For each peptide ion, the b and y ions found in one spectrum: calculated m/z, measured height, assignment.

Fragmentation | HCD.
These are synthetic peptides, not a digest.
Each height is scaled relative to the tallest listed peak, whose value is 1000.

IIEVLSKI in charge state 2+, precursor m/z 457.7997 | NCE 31
132.102, 80 = y1 / 227.175, 580 = b2 / 260.197, 490 = y2 / 347.229, 660 = y3 / 356.218, 200 = b3 / 455.286, 110 = b4 / 460.313, 400 = y4 / 559.381, 320 = y5 /
688.424, 1000 = y6 / 783.497, 30 = b7 / 801.508, 320 = y7

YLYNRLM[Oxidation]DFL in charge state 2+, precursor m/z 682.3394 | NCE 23
132.102, 60 = y1 / 277.155, 480 = b2 / 279.170, 160 = y2 / 394.197, 80 = y3 / 440.218, 60 = b3 / 485.744, 30 = b7++ / 541.233, 80 = y4 / 543.258, 340 = b8++ /
544.266, 170 = y8++ / 554.261, 20 = b4 / 600.808, 60 = y9++ / 616.792, 420 = b9++ / 654.317, 50 = y5 / 710.362, 110 = b5 / 810.418, 60 = y6 / 823.446, 170 = b6 /
924.461, 220 = y7 / 970.482, 240 = b7 / 1085.508, 300 = b8 / 1087.524, 1000 = y8 / 1200.608, 90 = y9 / 1232.577, 110 = b9

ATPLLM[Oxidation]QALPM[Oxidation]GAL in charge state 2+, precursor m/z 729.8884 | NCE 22
132.102, 20 = y1 / 173.092, 10 = b2 / 203.139, 20 = y2 / 260.160, 30 = y3 / 383.229, 50 = b4 / 407.196, 20 = y4 / 496.313, 80 = b5 / 504.249, 1000 = y5 /
617.333, 130 = y6 / 643.348, 110 = b6 / 688.370, 30 = y7 / 771.407, 40 = b7 / 816.428, 80 = y8 / 842.444, 120 = b8 / 955.528, 520 = b9 / 963.464, 80 = y9 /
1052.581, 10 = b10 / 1076.548, 30 = y10 / 1199.616, 30 = b11 / 1256.638, 10 = b12

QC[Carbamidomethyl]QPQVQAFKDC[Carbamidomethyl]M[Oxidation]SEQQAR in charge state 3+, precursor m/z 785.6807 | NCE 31
175.119, 220 = y1 / 246.156, 80 = y2 / 289.096, 570 = b2 / 374.215, 90 = y3 / 417.155, 220 = b3 / 502.273, 220 = y4 / 514.208, 60 = b4 / 631.316, 110 = y5 /
634.772, 180 = y10++ / 708.306, 160 = y11++ / 718.348, 280 = y6 / 741.335, 40 = b6 / 743.824, 290 = y12++ / 807.854, 270 = y13++ / 857.388, 320 = y14++ / 865.383, 110 = y7 /
921.417, 110 = y15++ / 969.943, 1000 = y16++ / 1033.973, 30 = y17++ / 1113.988, 30 = y18++ / 1140.441, 300 = y9 / 1268.536, 120 = y10 / 1415.604, 90 = y11 / 1486.641, 80 = y12 /
1614.700, 30 = y13